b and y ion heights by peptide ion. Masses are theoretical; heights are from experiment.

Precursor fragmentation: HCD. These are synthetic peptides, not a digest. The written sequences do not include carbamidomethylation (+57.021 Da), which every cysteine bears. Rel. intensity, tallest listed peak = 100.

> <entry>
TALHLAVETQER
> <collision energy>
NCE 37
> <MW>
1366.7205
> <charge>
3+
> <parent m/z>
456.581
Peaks
* 173.0921	19 = b2
* 175.1190	63 = y1
* 212.1212	2 = b4++
* 216.6137	1 = y3++
* 267.1375	2 = y4++
* 268.6632	6 = b5++
* 286.1761	2 = b3
* 304.1616	30 = y2
* 353.7159	1 = b7++
* 418.2372	1 = b8++
* 423.2350	61 = b4
* 432.2201	46 = y3
* 533.2678	100 = y4
* 536.3191	40 = b5
* 541.7831	5 = y9++
* 607.3562	46 = b6
* 662.3104	54 = y5
* 706.4246	8 = b7
* 761.3788	18 = y6
* 832.4159	29 = y7
* 835.4672	2 = b8
* 945.5000	24 = y8
* 1082.5588	1 = y9
$$$$

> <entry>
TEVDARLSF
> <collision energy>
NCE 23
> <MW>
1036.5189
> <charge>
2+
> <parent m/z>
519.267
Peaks
* 166.0863	9 = y1
* 231.0975	90 = b2
* 253.1183	7 = y2
* 330.1660	13 = b3
* 336.6692	1 = b6++
* 354.6874	1 = y6++
* 366.2024	1 = y3
* 393.2112	1 = b7++
* 404.2216	7 = y7++
* 436.7273	9 = b8++
* 445.1929	3 = b4
* 468.7429	2 = y8++
* 516.2300	1 = b5
* 522.3035	4 = y4
* 593.3406	13 = y5
* 672.3311	3 = b6
* 708.3675	45 = y6
* 785.4152	6 = b7
* 807.4359	100 = y7
* 872.4472	7 = b8
* 936.4785	3 = y8
$$$$

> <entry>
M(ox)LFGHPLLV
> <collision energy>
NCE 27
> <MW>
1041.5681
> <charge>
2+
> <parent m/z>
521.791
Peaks
* 118.0863	30 = y1
* 231.1703	41 = y2
* 261.1267	45 = b2
* 350.1678	4 = b6++
* 406.7098	69 = b7++
* 408.1952	21 = b3
* 441.3072	34 = y4
* 463.2519	46 = b8++
* 465.2166	2 = b4
* 578.3661	4 = y5
* 602.2755	27 = b5
* 635.3875	29 = y6
* 699.3283	4 = b6
* 782.4559	100 = y7
* 812.4124	63 = b7
* 895.5400	16 = y8
* 925.4964	37 = b8
$$$$

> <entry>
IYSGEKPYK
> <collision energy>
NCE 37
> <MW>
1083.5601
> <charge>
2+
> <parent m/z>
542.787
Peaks
* 147.1128	26 = y1
* 277.1547	15 = b2
* 310.1761	17 = y2
* 361.1976	11 = y6++
* 404.7136	11 = y7++
* 407.2289	93 = y3
* 486.2453	10 = y8++
* 535.3239	26 = y4
* 664.3665	2 = y5
* 721.3879	21 = y6
* 808.4199	100 = y7
* 971.4833	43 = y8
$$$$

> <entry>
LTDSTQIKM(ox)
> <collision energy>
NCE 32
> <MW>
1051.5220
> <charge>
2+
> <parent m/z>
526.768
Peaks
* 166.0532	31 = y1
* 215.1390	52 = b2
* 294.1482	70 = y2
* 330.1660	5 = b3
* 407.2323	29 = y3
* 417.1980	4 = b4
* 535.2908	11 = y4
* 636.3385	18 = y5
* 646.3043	12 = b6
* 723.3705	43 = y6
* 759.3883	3 = b7
* 838.3975	100 = y7
* 939.4452	64 = y8
$$$$

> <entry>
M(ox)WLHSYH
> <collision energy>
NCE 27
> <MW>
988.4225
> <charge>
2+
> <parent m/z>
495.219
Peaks
* 156.0768	100 = y1
* 272.1191	5 = y4++
* 319.1401	21 = y2
* 328.6612	6 = y5++
* 334.1220	41 = b2
* 406.1721	49 = y3
* 421.7008	12 = y6++
* 447.2061	36 = b3
* 543.2310	73 = y4
* 584.2650	10 = b4
* 656.3151	79 = y5
* 671.2970	7 = b5
* 834.3604	15 = b6
* 842.3944	17 = y6
$$$$

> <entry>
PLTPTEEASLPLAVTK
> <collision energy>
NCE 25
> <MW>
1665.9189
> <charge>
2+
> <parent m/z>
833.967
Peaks
* 147.1128	16 = y1
* 211.1441	56 = b2
* 248.1605	20 = y2
* 312.1918	100 = b3
* 347.2289	7 = y3
* 628.4028	40 = y6
* 639.3348	8 = b6
* 678.3745	71 = y13++
* 728.8983	50 = y14++
* 768.3774	11 = b7
* 899.5560	15 = y9
* 1028.5986	16 = y10
* 1039.5306	13 = b10
* 1157.6412	9 = y11
* 1258.6890	10 = y12
* 1355.7417	84 = y13
* 1456.7893	9 = y14
$$$$

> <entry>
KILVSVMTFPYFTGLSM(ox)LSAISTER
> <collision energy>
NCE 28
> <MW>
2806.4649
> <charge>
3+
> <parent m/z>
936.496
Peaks
* 175.1190	21 = y1
* 304.1616	10 = y2
* 405.2092	15 = y3
* 454.3388	9 = b4
* 492.2412	98 = y4
* 555.7766	8 = y10++
* 605.3253	48 = y5
* 640.4392	11 = b6
* 640.8294	10 = y12++
* 676.3624	38 = y6
* 691.3532	15 = y13++
* 713.8938	8 = b12++
* 763.3945	100 = y7
* 764.4176	30 = b13++
* 771.4797	10 = b7
* 792.9283	12 = b14++
* 846.4191	8 = y15++
* 872.5274	15 = b8
* 876.4785	59 = y8
* 894.9455	26 = y16++
* 1019.5958	55 = b9
* 1023.5139	33 = y9
* 1110.5459	64 = y10
* 1223.6300	14 = y11
* 1279.7119	22 = b11
* 1280.6515	42 = y12
* 1381.6991	21 = y13
* 1426.7803	10 = b12
* 1527.8280	10 = b13
* 1584.8495	9 = b14
$$$$

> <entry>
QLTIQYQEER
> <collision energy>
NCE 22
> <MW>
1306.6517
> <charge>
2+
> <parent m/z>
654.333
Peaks
* 175.1190	11 = y1
* 242.1499	76 = b2
* 304.1616	21 = y2
* 343.1976	31 = b3
* 362.6667	1 = y5++
* 426.6960	14 = y6++
* 433.2041	28 = y3
* 456.2816	13 = b4
* 483.2380	18 = y7++
* 533.7618	20 = y8++
* 561.2627	43 = y4
* 584.3402	8 = b5
* 590.3038	5 = y9++
* 724.3260	96 = y5
* 747.4036	2 = b6
* 852.3846	100 = y6
* 875.4622	1 = b7
* 965.4687	29 = y7
* 1004.5048	1 = b8
* 1066.5164	73 = y8
* 1133.5474	1 = b9
* 1179.6005	4 = y9
$$$$

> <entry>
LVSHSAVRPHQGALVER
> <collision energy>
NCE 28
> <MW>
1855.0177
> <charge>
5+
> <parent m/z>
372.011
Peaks
* 175.1190	54 = y1
* 213.1598	18 = b2
* 304.1616	90 = y2
* 403.2299	100 = y3
* 404.8914	22 = b11+++
* 423.8985	66 = b12+++
* 447.5776	13 = b13+++
* 516.3140	23 = y4
* 542.8041	30 = b10++
* 635.3442	27 = b12++
* 670.8627	22 = b13++
* 710.3944	10 = y13++
$$$$

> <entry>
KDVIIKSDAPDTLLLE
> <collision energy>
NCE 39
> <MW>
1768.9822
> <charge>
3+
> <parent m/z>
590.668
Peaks
* 148.0604	100 = y1
* 244.1292	25 = b2
* 261.1445	70 = y2
* 343.1976	21 = b3
* 450.2635	1 = b8++
* 456.2816	32 = b4
* 485.7820	3 = b9++
* 534.3084	2 = b10++
* 569.3657	37 = b5
* 591.8219	19 = b11++
* 642.3457	20 = b12++
* 697.4607	6 = b6
* 698.8878	7 = b13++
* 755.4298	1 = b14++
* 871.4771	1 = y8
* 899.5197	6 = b8
* 970.5568	14 = b9
* 1182.6365	2 = b11
* 1283.6842	5 = b12
* 1396.7682	2 = b13
$$$$